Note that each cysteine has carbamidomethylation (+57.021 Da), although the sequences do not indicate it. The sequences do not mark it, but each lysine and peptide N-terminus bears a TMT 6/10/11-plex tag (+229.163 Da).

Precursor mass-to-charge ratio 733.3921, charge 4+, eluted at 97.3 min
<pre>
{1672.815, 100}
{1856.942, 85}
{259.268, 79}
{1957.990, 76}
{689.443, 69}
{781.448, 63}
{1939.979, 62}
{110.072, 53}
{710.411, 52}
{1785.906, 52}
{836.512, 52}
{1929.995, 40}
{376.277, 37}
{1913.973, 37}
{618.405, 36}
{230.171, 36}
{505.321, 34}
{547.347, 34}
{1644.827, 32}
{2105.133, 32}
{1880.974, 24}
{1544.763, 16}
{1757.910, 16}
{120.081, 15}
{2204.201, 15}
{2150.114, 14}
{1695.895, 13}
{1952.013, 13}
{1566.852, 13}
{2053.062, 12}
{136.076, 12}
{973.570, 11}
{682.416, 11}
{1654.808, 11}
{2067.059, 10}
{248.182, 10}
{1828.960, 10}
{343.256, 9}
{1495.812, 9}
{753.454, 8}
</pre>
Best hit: no reliable match
Measured neutral mass: 2929.539 Da

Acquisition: Species: Bacillus subtilis PY79. Conditions of this sample: strain: PY79; material: mature spores; extract: high pH reversed-phase peptide fraction; fraction: 6. The sample was digested using trypsin. The instrument was Orbitrap Fusion.